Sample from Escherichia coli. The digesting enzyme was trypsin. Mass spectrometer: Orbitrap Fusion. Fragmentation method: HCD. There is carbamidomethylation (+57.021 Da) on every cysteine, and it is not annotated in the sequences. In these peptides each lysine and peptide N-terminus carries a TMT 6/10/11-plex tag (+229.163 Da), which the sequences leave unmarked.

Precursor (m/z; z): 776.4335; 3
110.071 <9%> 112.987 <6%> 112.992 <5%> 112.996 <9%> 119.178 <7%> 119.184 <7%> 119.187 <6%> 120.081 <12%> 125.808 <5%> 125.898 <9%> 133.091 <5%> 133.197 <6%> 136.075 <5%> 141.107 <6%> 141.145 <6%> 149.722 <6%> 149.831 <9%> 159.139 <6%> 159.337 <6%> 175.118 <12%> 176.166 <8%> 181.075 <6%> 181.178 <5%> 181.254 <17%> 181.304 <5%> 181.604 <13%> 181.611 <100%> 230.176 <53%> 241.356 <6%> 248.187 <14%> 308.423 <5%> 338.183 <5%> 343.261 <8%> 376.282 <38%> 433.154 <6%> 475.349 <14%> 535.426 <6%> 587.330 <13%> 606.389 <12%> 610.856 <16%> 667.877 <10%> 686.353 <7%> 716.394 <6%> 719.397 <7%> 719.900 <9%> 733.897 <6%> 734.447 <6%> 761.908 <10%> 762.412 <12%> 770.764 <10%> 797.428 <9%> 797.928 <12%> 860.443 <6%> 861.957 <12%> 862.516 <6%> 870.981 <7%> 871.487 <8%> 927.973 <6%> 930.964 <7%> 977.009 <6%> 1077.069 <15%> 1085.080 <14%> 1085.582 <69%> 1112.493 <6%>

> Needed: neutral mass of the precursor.
From (m/z − 1.00728) × 3 we get 2326.279 Da.

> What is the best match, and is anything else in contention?
LEDKFENMGAQMVK
How sure: 99%

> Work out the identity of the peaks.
{"120.081": "F immonium", "343.261": "b1+", "376.282": "y1+", "475.349": "y2+", "587.330": "b3+", "606.389": "y3+", "610.856": "b6++", "667.877": "b7++", "734.447": "y4+", "761.908": "b9++", "762.412": "b9++ iso1", "770.764": "parent-NH3+++", "797.428": "b10++", "797.928": "b10++ iso1", "862.516": "y6+", "870.981": "y11++", "871.487": "y11++ iso1"}

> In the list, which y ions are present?
y1, y2, y3, y4, y6 and y11.

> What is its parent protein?
Chaperonin GroEL (groEL, P0A6F7), residues 62 to 75.

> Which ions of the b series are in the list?
b1, b3, b6, b7, b9 and b10.

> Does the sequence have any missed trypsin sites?
Uncut after K4; total 1.